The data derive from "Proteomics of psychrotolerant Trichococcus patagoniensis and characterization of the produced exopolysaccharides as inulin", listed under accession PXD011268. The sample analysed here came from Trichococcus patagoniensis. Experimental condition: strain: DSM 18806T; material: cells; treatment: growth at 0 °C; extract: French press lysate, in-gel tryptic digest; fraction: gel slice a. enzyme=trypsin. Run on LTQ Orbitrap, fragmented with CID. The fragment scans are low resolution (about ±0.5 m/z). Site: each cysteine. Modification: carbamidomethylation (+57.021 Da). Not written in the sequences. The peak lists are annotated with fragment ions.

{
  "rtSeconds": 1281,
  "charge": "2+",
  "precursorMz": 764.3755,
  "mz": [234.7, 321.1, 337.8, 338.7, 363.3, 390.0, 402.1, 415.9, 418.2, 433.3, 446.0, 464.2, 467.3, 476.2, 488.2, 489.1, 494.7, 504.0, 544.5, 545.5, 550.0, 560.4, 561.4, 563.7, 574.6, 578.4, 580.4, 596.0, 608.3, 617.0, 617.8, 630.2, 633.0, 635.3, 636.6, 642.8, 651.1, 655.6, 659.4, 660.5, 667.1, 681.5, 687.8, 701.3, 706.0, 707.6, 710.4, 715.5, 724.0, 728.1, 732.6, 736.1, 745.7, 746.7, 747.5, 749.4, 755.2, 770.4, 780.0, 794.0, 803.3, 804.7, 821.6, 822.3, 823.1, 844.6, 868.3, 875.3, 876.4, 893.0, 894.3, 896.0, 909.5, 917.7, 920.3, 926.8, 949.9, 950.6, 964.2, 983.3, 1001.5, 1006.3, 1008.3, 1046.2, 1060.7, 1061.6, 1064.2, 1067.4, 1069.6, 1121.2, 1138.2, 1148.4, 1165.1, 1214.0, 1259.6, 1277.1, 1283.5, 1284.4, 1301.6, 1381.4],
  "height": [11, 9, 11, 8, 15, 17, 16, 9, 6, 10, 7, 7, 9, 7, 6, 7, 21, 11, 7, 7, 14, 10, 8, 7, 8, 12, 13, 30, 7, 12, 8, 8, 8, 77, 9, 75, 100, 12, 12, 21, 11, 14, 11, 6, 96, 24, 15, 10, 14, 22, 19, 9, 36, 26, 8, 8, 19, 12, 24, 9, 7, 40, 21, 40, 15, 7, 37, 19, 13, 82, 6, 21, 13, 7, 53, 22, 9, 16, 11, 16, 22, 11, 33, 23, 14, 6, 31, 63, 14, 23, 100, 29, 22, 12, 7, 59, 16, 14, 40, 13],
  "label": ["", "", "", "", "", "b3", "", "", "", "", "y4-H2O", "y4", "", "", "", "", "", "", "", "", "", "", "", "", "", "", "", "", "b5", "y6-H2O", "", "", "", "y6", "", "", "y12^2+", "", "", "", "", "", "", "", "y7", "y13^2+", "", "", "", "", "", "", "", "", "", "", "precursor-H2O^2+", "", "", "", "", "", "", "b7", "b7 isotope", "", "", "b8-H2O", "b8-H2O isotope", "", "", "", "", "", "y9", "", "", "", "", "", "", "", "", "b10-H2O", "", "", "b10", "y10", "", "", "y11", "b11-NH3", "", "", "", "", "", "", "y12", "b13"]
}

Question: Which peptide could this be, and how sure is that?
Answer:
1. ILYAM(ox)DVAGNTSEK, probability 99%